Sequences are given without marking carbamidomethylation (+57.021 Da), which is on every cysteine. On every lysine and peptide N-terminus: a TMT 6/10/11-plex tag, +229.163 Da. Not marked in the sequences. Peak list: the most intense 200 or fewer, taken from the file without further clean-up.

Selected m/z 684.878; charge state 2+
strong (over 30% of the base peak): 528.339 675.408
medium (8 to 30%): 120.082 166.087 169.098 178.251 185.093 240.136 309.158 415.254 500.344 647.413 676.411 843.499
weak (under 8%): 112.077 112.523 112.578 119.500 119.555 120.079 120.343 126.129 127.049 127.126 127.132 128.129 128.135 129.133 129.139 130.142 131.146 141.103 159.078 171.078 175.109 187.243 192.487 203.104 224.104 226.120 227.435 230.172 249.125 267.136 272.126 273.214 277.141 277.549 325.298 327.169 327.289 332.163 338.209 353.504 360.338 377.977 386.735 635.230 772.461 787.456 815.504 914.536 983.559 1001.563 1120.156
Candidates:
1) AGGLFPAASTTF (prob. 0.99)
Modified residues: only the fixed ones
Chemical formula: C61[13C]4H98N13[15N]O18
Calculated mass: 1367.7288 Da
Share of listed intensity explained: 78%
Backbone bonds with an ion: 9 of 11
Observed mass: 1367.741 Da
Fragment ions:
* 166.087 = y(1) +F
* 267.136 = y(2) +T
* 415.254 = b(3) +AGG
* 528.339 = b(4) +L
* 675.408 = b(5) +F
* 772.461 = b(6) +P
* 843.499 = b(7) +A
* 914.536 = b(8) +A
* 1001.563 = b(9) +S
* 249.125 = y(2)-H2O
* 983.559 = b(9)-H2O
* 273.214 = a(1)
* 500.344 = a(4)
* 647.413 = a(5)
* 815.504 = a(7)
* 141.103 = internal PA-CO
* 159.078 = internal AS
* 169.098 = internal PA
* 175.109 = internal TT-CO
* 185.093 = internal TT-H2O
* 203.104 = internal TT
* 240.136 = internal PAA
* 327.169 = internal PAAS
* 120.082 = imm. F
* 230.172 = intact tag
* 126.129 = tag reporter
* 127.126 = tag reporter
* 127.132 = tag reporter
* 128.129 = tag reporter
* 128.135 = tag reporter
* 129.133 = tag reporter
* 129.139 = tag reporter
* 130.142 = tag reporter
* 131.146 = tag reporter
* 676.411 = b(5) isotope

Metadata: Source organism: Desulfitobacterium hafniense DCB-2. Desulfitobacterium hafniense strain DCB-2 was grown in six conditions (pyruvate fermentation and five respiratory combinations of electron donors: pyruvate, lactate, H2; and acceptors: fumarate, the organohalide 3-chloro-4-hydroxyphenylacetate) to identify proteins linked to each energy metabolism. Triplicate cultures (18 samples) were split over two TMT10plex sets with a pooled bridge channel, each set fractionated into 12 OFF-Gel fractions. The sample: strain: DCB-2; material: cells; extract: OFF-Gel peptide fraction; fraction: 04. Proteins were cut into peptides with trypsin. The instrument was Orbitrap Fusion Lumos, and the fragmentation method was HCD.